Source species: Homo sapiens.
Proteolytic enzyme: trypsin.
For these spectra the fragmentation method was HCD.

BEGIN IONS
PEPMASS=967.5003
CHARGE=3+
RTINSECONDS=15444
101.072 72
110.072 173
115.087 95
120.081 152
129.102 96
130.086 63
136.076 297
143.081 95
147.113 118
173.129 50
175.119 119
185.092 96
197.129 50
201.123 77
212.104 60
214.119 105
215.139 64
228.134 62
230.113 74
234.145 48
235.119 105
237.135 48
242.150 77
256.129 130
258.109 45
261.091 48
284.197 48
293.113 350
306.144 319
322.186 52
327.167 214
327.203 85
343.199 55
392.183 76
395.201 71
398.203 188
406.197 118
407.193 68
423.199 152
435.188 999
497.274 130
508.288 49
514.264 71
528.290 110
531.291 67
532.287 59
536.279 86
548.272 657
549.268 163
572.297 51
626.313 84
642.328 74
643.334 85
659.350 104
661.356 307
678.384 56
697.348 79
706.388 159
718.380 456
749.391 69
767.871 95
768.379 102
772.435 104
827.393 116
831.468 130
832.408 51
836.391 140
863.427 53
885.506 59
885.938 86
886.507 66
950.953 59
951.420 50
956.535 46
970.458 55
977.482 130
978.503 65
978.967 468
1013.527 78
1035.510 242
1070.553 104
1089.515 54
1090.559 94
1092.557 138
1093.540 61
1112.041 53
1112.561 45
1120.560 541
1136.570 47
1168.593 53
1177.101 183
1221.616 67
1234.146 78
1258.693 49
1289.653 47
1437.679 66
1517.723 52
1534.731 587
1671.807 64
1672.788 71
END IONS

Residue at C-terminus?
Arginine [R].

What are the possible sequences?
1. (carb)-VYELLGLLGEVHPSEMINNAENLFR, 0.90

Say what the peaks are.
imm H 110.072, a1 115.087, imm F 120.081, imm Y 136.076, b1 143.081, y1 175.119, internal-PS 185.092, internal-IN 228.134, internal-HP 235.119, internal-VH 237.135, internal-EM 261.091, internal-LLG 284.197, internal-YE 293.113, b2 306.144, y2 322.186, internal-YEL 406.197, a3 407.193, internal-GEVH 423.199, b3 435.188, y4-NH3 532.287, b4 548.272, b5 661.356, b6 718.380, y6 749.391, y13 2+ 767.871, y13 2+ 13C 768.379, y14-H2O 2+ 827.393, b7 831.468, y14 2+ 836.391, y7 863.427, y15 2+ 885.938, y17-NH3 2+ 970.458, y8 977.482, y17 2+ 978.967, y18 2+ 1035.510, y9 1090.559, y20 2+ 1120.560, y21-NH3 2+ 1168.593, y21 2+ 1177.101, y10 1221.616, y23-NH3 2+ 1289.653, y12 1437.679, y13-NH3 1517.723, y13 1534.731, y14 1671.807

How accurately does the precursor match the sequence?
The calculated value is m/z 967.4919, and the resulting error is +8.7 ppm.